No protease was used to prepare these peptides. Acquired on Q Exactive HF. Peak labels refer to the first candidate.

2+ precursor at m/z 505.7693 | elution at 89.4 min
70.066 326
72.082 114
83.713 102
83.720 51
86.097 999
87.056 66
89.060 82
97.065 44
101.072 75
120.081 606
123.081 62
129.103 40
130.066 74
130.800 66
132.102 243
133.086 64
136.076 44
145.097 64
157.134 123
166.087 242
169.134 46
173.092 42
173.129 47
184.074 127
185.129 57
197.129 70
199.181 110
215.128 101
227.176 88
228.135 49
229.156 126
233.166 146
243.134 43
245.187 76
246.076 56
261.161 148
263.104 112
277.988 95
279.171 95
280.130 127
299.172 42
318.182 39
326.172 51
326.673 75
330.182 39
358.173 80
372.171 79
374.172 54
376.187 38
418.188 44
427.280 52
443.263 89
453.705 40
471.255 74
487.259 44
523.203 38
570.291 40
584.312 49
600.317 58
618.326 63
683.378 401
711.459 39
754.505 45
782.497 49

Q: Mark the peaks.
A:
- 166.087: y1 +F
- 280.130: y2 +N
- 173.092: b2 +TA
- 358.173: b4 +QG
- 471.255: b5 +I
- 618.326: b6 +F
- 263.104: y2-NH3
- 376.187: y3-NH3
- 600.317: b6-H2O
- 145.097: a2
- 443.263: a5
- 299.172: internal QGI
- 318.182: internal GIF
- 86.097: imm(L/I)
- 87.056: imm(N)
- 101.072: imm(Q)
- 120.081: imm(F)

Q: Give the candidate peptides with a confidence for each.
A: TAQGIFLNF
ID confidence: 0.99